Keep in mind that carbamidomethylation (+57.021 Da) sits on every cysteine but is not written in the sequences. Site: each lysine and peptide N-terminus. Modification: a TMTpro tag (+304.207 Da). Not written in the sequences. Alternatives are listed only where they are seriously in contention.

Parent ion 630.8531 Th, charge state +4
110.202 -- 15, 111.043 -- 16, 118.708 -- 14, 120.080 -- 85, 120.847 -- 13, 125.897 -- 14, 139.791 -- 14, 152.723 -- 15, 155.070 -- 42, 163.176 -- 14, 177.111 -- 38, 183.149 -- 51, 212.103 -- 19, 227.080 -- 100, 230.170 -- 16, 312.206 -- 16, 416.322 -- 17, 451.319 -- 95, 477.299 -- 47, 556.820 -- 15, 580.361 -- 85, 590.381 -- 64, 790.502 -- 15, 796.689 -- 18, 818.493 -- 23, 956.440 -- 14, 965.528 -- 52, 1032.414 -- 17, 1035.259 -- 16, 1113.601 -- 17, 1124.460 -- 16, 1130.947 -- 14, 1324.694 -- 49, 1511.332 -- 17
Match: ATILDM[+15.9949]FQTFIEPLEK (prob. 90%)
Molecular formula: C104[13C]14H188N20[15N]4O33S | Precursor error: -0.4 ppm | Intensity explained: 44% | Precursor neutral mass: 2519.383 Da
Interpreted peaks:
110.202 -- 15 "?", 111.043 -- 16 "?", 118.708 -- 14 "?", 120.080 -- 85 "immonium F", 120.847 -- 13 "?", 125.897 -- 14 "?", 139.791 -- 14 "?", 152.723 -- 15 "?", 155.070 -- 42 "?", 163.176 -- 14 "?", 177.111 -- 38 "?", 183.149 -- 51 "?", 212.103 -- 19 "?", 227.080 -- 100 "?", 230.170 -- 16 "?", 312.206 -- 16 "?", 416.322 -- 17 "?", 451.319 -- 95 "y1", 477.299 -- 47 "b2", 556.820 -- 15 "?", 580.361 -- 85 "y2", 590.381 -- 64 "b3", 790.502 -- 15 "y4", 796.689 -- 18 "?", 818.493 -- 23 "b5", 956.440 -- 14 "?", 965.528 -- 52 "b6", 1032.414 -- 17 "?", 1035.259 -- 16 "?", 1113.601 -- 17 "?", 1124.460 -- 16 "?", 1130.947 -- 14 "?", 1324.694 -- 49 "?", 1511.332 -- 17 "?"

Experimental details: The enzyme used for digestion was trypsin. Instrument: Orbitrap Exploris 480. Fragment m/z values are singly charged equivalents where a charge could be assigned, and as recorded otherwise.